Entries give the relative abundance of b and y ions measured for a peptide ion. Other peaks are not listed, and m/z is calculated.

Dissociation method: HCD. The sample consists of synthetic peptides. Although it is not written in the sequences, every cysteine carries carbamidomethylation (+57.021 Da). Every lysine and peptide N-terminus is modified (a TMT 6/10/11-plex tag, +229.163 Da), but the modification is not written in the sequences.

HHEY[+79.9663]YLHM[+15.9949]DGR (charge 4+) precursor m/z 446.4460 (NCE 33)
| 175.119 | 7 | (y1)
| 184.118 | 4 | (b1++)
| 232.140 | 78 | (y2)
| 247.605 | 2 | (y4++)
| 252.648 | 20 | (b2++)
| 316.134 | 8 | (y5++)
| 317.169 | 29 | (b3++)
| 347.167 | 35 | (y3)
| 367.229 | 94 | (b1)
| 430.527 | 20 | (b7+++)
| 438.684 | 100 | (b4++)
| 454.208 | 2 | (y7++)
| 472.852 | 12 | (y10+++)
| 479.539 | 3 | (b8+++)
| 494.203 | 24 | (y4)
| 504.288 | 15 | (b2)
| 517.881 | 2 | (b9+++)
| 520.215 | 73 | (b5++)
| 575.723 | 5 | (y8++)
| 576.758 | 16 | (b6++)
| 631.262 | 9 | (y5)
| 633.331 | 3 | (b3)
| 640.244 | 3 | (y9++)
| 744.346 | 2 | (y6)
| 876.360 | 2 | (b4)
| 1039.424 | 4 | (b5)
| 1152.508 | 3 | (b6)

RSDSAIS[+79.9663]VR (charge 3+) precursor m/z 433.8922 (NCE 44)
| 175.119 | 69 | (y1)
| 193.639 | 18 | (b1++)
| 237.155 | 8 | (b2++)
| 274.187 | 15 | (y2)
| 294.669 | 100 | (b3++)
| 338.185 | 22 | (b4++)
| 373.703 | 27 | (b5++)
| 386.271 | 7 | (b1)
| 430.245 | 9 | (b6++)
| 473.303 | 2 | (b2)
| 588.330 | 4 | (b3)
| 675.362 | 5 | (b4)
| 746.399 | 8 | (b5)

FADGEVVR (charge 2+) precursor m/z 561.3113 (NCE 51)
| 175.119 | 100 | (y1)
| 274.187 | 11 | (y2)
| 373.256 | 18 | (y3)
| 377.239 | 34 | (b1)
| 448.276 | 18 | (b2)
| 502.298 | 2 | (y4)
| 559.320 | 43 | (y5)
| 563.303 | 62 | (b3)
| 620.324 | 44 | (b4)
| 674.347 | 3 | (y6)
| 745.384 | 3 | (y7)
| 749.367 | 34 | (b5)

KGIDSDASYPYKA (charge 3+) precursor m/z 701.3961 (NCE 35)
| 294.218 | 3 | (b1++)
| 322.728 | 4 | (b2++)
| 354.218 | 24 | (y4++)
| 379.270 | 6 | (b3++)
| 435.750 | 4 | (y5++)
| 436.784 | 77 | (b4++)
| 447.313 | 29 | (y2)
| 480.300 | 5 | (b5++)
| 537.813 | 100 | (b6++)
| 573.332 | 37 | (b7++)
| 587.428 | 4 | (b1)
| 610.376 | 23 | (y3)
| 616.848 | 70 | (b8++)
| 644.450 | 1 | (b2)
| 698.380 | 19 | (b9++)
| 707.429 | 97 | (y4)
| 746.906 | 2 | (b10++)
| 757.534 | 1 | (b3)
| 828.438 | 1 | (b11++)
| 870.492 | 10 | (y5)
| 872.561 | 5 | (b4)
| 957.524 | 7 | (y6)
| 1028.561 | 8 | (y7)
| 1074.620 | 7 | (b6)
| 1143.588 | 1 | (y8)
| 1145.657 | 3 | (b7)
| 1230.620 | 5 | (y9)
| 1232.689 | 7 | (b8)
| 1345.647 | 1 | (y10)
| 1395.752 | 4 | (b9)

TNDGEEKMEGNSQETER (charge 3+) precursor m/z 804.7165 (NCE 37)
| 175.119 | 79 | (y1)
| 304.162 | 5 | (y2)
| 331.218 | 18 | (b1)
| 405.209 | 24 | (y3)
| 445.261 | 8 | (b2)
| 534.252 | 7 | (y4)
| 560.288 | 100 | (b3)
| 616.830 | 28 | (b7++)
| 662.310 | 5 | (y5)
| 682.350 | 24 | (b8++)
| 746.352 | 18 | (b5)
| 746.871 | 36 | (b9++)
| 749.342 | 13 | (y6)
| 769.378 | 27 | (y11++)
| 775.382 | 15 | (b10++)
| 832.404 | 26 | (b11++)
| 833.899 | 20 | (y12++)
| 875.394 | 18 | (b6)
| 875.920 | 11 | (b12++)
| 920.407 | 41 | (y8)
| 926.931 | 89 | (y14++)
| 939.949 | 17 | (b13++)
| 984.444 | 11 | (y15++)
| 1004.470 | 26 | (b14++)
| 1041.466 | 21 | (y16++)
| 1049.449 | 19 | (y9)
| 1054.994 | 9 | (b15++)
| 1119.515 | 50 | (b16++)
| 1180.490 | 16 | (y10)

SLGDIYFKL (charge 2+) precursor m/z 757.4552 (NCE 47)
| 317.202 | 48 | (b1)
| 430.286 | 12 | (b2)
| 487.308 | 9 | (b3)
| 489.360 | 13 | (y2)
| 602.335 | 100 | (b4)
| 636.428 | 8 | (y3)
| 715.419 | 15 | (b5)
| 799.492 | 6 | (y4)
| 878.482 | 7 | (b6)
| 912.576 | 2 | (y5)
| 1025.551 | 2 | (b7)
| 1084.624 | 1 | (y7)

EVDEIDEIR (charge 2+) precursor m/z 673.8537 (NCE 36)
| 175.119 | 63 | (y1)
| 288.203 | 100 | (y2)
| 359.213 | 38 | (b1)
| 417.246 | 70 | (y3)
| 458.281 | 15 | (b2)
| 532.273 | 6 | (y4)
| 573.308 | 64 | (b3)
| 645.357 | 17 | (y5)
| 702.351 | 64 | (b4)
| 774.399 | 46 | (y6)
| 815.435 | 20 | (b5)
| 889.426 | 15 | (y7)
| 930.462 | 89 | (b6)
| 988.495 | 25 | (y8)
| 1059.504 | 56 | (b7)

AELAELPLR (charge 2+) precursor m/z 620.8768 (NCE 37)
| 175.119 | 58 | (y1)
| 288.203 | 2 | (y2)
| 301.207 | 17 | (b1)
| 385.256 | 17 | (y3)
| 430.250 | 30 | (b2)
| 498.340 | 53 | (y4)
| 543.334 | 23 | (b3)
| 614.371 | 35 | (b4)
| 627.382 | 5 | (y5)
| 698.420 | 12 | (y6)
| 743.414 | 100 | (b5)
| 811.504 | 20 | (y7)
| 856.498 | 45 | (b6)
| 940.546 | 13 | (y8)
| 953.551 | 3 | (b7)
| 1066.635 | 8 | (b8)

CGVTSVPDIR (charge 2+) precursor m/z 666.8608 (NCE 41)
| 175.119 | 42 | (y1)
| 288.203 | 100 | (y2)
| 390.201 | 9 | (b1)
| 447.222 | 13 | (b2)
| 500.283 | 4 | (y4)
| 546.291 | 12 | (b3)
| 599.351 | 1 | (y5)
| 647.338 | 10 | (b4)
| 734.370 | 16 | (b5)
| 787.431 | 4 | (y7)
| 833.439 | 6 | (b6)
| 943.521 | 2 | (y9)
| 1045.519 | 6 | (b8)
| 1158.603 | 2 | (b9)

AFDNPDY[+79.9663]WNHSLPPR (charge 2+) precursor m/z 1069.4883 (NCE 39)
| 175.119 | 22 | (y1)
| 272.172 | 8 | (y2)
| 301.207 | 40 | (b1)
| 369.224 | 65 | (y3)
| 448.276 | 15 | (b2)
| 482.309 | 12 | (y4)
| 563.303 | 100 | (b3)
| 569.341 | 15 | (y5)
| 677.346 | 34 | (b4)
| 706.399 | 14 | (y6)
| 774.398 | 3 | (b5)
| 785.322 | 2 | (b10++)
| 820.442 | 9 | (y7)
| 889.425 | 23 | (b6)
| 1006.522 | 9 | (y8)
| 1249.551 | 6 | (y9)
| 1461.631 | 6 | (y11)
| 1575.674 | 4 | (y12)

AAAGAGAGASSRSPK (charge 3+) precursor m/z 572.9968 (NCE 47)
| 237.168 | 13 | (y2++)
| 301.207 | 68 | (b1)
| 372.244 | 58 | (b2)
| 376.276 | 55 | (y1)
| 443.282 | 32 | (b3)
| 473.328 | 100 | (y2)
| 500.303 | 53 | (b4)
| 560.361 | 53 | (y3)
| 571.340 | 33 | (b5)
| 573.825 | 8 | (y10++)
| 579.315 | 22 | (b12++)
| 628.362 | 88 | (b6)
| 637.854 | 20 | (y12++)
| 673.373 | 21 | (y13++)
| 699.399 | 32 | (b7)
| 708.891 | 25 | (y14++)
| 756.420 | 40 | (b8)
| 827.457 | 13 | (b9)
| 1018.584 | 11 | (y8)
| 1146.643 | 14 | (y10)
| 1274.701 | 9 | (y12)

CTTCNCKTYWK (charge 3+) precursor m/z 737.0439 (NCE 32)
| 376.276 | 80 | (y1)
| 390.201 | 30 | (b1)
| 491.249 | 18 | (b2)
| 562.355 | 72 | (y2)
| 592.366 | 16 | (y5++)
| 672.381 | 16 | (y6++)
| 692.333 | 69 | (b7++)
| 725.418 | 55 | (y3)
| 729.402 | 21 | (y7++)
| 742.857 | 72 | (b8++)
| 809.418 | 28 | (y8++)
| 824.388 | 67 | (b9++)
| 826.466 | 63 | (y4)
| 859.942 | 49 | (y9++)
| 866.370 | 19 | (b5)
| 910.465 | 100 | (y10++)
| 917.428 | 52 | (b10++)

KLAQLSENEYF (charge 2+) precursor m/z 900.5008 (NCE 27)
| 166.086 | 3 | (y1)
| 329.150 | 10 | (y2)
| 506.850 | 14 | (b5++)
| 550.366 | 10 | (b6++)
| 587.428 | 5 | (b1)
| 614.887 | 21 | (b7++)
| 671.908 | 31 | (b8++)
| 700.512 | 3 | (b2)
| 736.430 | 100 | (b9++)
| 771.549 | 4 | (b3)
| 817.961 | 35 | (b10++)
| 899.608 | 5 | (b4)
| 1012.692 | 4 | (b5)
| 1099.724 | 2 | (b6)
| 1228.767 | 2 | (b7)
| 1342.809 | 1 | (b8)

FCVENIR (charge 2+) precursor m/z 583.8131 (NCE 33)
| 175.119 | 100 | (y1)
| 377.239 | 29 | (b1)
| 402.246 | 43 | (y3)
| 537.269 | 29 | (b2)
| 636.338 | 29 | (b3)
| 765.380 | 43 | (b4)
| 790.388 | 29 | (y6)
| 879.423 | 43 | (b5)
| 992.507 | 14 | (b6)